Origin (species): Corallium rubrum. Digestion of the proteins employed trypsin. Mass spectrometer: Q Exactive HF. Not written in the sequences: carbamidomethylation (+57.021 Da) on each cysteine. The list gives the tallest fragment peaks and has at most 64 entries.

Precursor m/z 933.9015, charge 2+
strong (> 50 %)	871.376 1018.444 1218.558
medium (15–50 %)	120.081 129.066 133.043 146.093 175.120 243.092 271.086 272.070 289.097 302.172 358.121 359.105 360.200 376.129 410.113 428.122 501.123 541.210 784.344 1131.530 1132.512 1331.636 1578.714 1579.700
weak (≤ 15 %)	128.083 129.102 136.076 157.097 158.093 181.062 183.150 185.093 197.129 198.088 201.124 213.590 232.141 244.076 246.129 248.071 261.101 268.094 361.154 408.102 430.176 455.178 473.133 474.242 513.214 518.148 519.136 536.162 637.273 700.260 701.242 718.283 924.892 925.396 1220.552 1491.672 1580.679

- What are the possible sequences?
  * QCSCISIFSFM[Dioxidation]NQGR	fairly confident

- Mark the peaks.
  y1 at 175.120 | y2 at 232.141 | y3 at 360.200 | y4 at 474.242 | y5 at 637.273 | y6 at 784.344 | y7 at 871.376 | y8 at 1018.444 | y9 at 1131.530 | y10 at 1218.558 | y11 at 1331.636 | y12 at 1491.672 | y13 at 1578.714 | b2 at 289.097 | b3 at 376.129 | b4 at 536.162 | y1-NH3 at 158.093 | b2-H2O at 271.086 | b2-NH3 at 272.070 | b3-H2O at 358.121 | b3-NH3 at 359.105 | b4-H2O at 518.148 | b4-NH3 at 519.136 | a2 at 261.101 | prec-H2O++ at 924.892 | prec-NH3++ at 925.396 | int IS at 201.124 | int CS at 248.071 | int SCI at 361.154 | int CSC at 408.102 | F immonium at 120.081 | C(cam) immonium at 133.043

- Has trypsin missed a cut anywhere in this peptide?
  Zero.